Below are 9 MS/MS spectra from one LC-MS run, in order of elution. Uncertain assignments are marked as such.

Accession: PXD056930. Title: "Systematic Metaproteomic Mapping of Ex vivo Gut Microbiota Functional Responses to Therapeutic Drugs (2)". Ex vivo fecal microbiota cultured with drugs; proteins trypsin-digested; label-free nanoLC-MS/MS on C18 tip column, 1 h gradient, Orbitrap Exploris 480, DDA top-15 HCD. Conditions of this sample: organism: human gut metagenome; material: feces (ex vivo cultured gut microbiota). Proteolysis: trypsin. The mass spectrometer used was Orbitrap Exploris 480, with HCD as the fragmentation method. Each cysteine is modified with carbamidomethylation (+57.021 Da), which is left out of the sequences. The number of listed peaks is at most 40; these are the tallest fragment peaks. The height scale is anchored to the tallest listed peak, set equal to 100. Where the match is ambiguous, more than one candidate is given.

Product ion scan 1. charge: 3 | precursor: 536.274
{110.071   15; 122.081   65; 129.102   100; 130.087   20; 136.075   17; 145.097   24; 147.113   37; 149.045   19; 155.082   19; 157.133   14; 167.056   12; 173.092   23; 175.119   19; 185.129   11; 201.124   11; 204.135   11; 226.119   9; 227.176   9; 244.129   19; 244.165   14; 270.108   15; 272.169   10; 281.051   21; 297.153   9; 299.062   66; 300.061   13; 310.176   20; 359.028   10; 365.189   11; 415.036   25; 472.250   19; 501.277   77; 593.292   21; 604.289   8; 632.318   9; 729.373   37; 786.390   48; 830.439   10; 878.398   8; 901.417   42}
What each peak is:
y1 +K: 147.113
y2 +G: 204.135
y5 +PYE: 593.292
y5++: 297.153
y1-H2O: 129.102
y1-NH3: 130.087
imm Y: 136.075
Rank 1: DTRPVKDTTPYEGK (tentative, 60%)

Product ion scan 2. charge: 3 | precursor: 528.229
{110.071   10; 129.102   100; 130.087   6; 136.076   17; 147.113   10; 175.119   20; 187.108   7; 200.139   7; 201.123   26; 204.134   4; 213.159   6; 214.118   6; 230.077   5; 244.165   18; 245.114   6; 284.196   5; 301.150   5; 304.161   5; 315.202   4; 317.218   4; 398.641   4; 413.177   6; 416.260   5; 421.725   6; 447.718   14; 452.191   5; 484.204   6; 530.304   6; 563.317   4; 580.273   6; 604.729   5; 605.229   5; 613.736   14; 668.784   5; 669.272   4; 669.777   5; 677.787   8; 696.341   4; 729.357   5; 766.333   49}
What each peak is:
y1 +R: 175.119
y4 +AGI: 416.260
y5 +N: 530.304
y11++: 613.736
y12++ +K: 677.787
y12+++: 452.191
b7++: 398.641
y11-H2O++: 604.729
y11-NH3++: 605.229
y12-H2O++: 668.784
y12-NH3++: 669.272
a2: 201.123
y12-NH3++ isotope: 669.777
Rank 1: DIKGDNDEQNAGIR with a calcium ion in place of two protons (+37.947 Da) (unlocalised) (tentative, 40%)

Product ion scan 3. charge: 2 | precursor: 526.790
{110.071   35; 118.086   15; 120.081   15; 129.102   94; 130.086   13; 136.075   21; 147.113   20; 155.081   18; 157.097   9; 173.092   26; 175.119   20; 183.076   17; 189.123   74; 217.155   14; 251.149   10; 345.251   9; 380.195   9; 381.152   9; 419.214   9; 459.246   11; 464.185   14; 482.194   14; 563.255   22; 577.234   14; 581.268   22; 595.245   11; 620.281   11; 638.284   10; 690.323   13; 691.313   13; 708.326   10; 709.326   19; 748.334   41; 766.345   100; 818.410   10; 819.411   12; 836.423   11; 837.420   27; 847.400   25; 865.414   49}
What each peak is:
y1 +V: 118.086
y2 +V: 217.155
y3 +K: 345.251
b5: 595.245
b6 +L: 708.326
b7 +K: 836.423
b2-H2O: 183.076
b5-H2O: 577.234
b6-H2O: 690.323
b7-H2O: 818.410
b8-H2O++: 459.246
a2: 173.092
int. EHL: 380.195
imm H: 110.071
Rank 1: EAQEHLKVV (firm, 99%)
Mods: none; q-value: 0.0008; Order taken from the database: E1-H5

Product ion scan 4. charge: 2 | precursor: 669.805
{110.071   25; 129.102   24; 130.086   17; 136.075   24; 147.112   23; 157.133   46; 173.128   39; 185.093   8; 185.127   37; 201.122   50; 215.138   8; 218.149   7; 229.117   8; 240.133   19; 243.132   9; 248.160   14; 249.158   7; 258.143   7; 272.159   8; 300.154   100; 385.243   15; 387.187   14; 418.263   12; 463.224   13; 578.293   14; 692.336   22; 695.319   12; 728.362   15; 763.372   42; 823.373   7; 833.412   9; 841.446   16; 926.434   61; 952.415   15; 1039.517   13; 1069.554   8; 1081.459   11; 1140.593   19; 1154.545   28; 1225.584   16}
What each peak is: no assignments
Rank 1: no peptide assigned

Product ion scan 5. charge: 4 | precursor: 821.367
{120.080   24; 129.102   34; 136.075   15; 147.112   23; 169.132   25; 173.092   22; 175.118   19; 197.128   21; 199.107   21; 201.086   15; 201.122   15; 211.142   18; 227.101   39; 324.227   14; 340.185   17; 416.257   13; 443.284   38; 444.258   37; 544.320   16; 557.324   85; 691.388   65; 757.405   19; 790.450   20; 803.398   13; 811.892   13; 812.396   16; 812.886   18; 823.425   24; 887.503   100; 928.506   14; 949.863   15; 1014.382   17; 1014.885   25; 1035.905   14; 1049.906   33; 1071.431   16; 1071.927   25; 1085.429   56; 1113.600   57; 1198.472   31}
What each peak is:
y1 +R: 175.118
y3 +LQ: 416.257
y4 +Q: 544.320
y5 +F: 691.388
y6 +V: 790.450
y7 +P: 887.503
y7++: 444.258
y9 +PE: 1113.600
b2 +AE: 201.086
b16++: 949.863
b17++ +E: 1014.382
b18++ +A: 1049.906
b19++ +A: 1085.429
b21++ +PE: 1198.472
y14-NH3++: 812.396
a2: 173.092
int. PV-CO: 169.132
int. PV: 197.128
int. PE-CO: 199.107
int. PE: 227.101
imm F: 120.080
b17++ isotope: 1014.885
Rank 1: AENENAQHQDNQQPQQEAAPEPVFQLQR and a calcium ion in place of two protons (+37.947 Da), position not fixed by the fragments (tentative, 40%)

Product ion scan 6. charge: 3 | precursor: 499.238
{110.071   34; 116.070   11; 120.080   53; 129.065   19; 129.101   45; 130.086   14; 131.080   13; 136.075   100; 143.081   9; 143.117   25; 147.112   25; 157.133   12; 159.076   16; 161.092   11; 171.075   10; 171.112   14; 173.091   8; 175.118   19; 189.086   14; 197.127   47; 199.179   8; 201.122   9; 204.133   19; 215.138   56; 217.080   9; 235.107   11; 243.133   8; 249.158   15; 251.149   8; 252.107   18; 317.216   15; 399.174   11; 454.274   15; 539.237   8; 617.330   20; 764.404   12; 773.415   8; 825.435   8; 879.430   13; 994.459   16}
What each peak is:
y1 +K: 147.112
y2 +G: 204.133
y3 +L: 317.216
y4 +H: 454.274
y5 +Y: 617.330
y6 +F: 764.404
y7 +D: 879.430
y8 +D: 994.459
b2 +EI: 243.133
y1-H2O: 129.101
y1-NH3: 130.086
a2: 215.138
int. AS-CO: 131.080
int. LG-CO: 143.117
int. AS: 159.076
int. ST-CO: 161.092
int. ST-H2O: 171.075
int. LG: 171.112
int. ST: 189.086
int. TD: 217.080
int. HL: 251.149
imm H: 110.071
imm F: 120.080
imm Y: 136.075
Rank 1: EIASTDDFYHLGK (firm, 99%)
Mods: none; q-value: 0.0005; Order taken from the database: E1-I2, A3-T5

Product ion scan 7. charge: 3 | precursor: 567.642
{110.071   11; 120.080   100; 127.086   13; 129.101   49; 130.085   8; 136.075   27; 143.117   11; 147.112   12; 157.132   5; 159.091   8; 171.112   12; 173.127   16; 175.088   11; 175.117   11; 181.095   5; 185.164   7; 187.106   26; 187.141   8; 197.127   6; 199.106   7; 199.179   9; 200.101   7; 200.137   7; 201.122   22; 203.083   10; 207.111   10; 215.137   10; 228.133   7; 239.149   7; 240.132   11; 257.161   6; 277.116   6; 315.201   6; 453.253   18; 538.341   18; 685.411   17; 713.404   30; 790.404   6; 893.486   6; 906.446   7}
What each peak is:
y2 +PA: 187.106
y3 +K: 315.201
y7: 790.404
b4: 453.253
b6 +LF: 713.404
b8-H2O: 893.486
a6: 685.411
imm F: 120.080
Rank 1: RPAQLFPTFEAQKPA (good, 90%)
Mods: none; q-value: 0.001; Order taken from the database: R1-Q4, L5-F6, P7-T8, F9-Q12, P14-A15

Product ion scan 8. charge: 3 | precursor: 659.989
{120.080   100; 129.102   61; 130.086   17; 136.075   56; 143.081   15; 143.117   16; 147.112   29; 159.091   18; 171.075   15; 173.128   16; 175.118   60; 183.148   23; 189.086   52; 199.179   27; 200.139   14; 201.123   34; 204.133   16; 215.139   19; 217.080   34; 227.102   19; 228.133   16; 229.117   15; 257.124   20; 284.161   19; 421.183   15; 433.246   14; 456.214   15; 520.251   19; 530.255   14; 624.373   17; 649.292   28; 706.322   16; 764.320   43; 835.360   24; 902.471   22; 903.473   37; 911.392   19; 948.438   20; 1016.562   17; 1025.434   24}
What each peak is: no assignments
Rank 1: unknown

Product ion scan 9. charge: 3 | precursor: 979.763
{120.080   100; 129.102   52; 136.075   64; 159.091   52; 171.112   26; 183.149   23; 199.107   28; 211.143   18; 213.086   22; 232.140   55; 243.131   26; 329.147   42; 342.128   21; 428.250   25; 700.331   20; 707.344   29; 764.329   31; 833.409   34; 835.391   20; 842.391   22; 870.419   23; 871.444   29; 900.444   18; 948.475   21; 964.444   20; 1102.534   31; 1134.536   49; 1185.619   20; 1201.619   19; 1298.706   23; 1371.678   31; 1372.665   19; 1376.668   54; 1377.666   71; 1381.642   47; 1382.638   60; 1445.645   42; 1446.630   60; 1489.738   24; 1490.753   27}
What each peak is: no assignments
Rank 1: no reliable match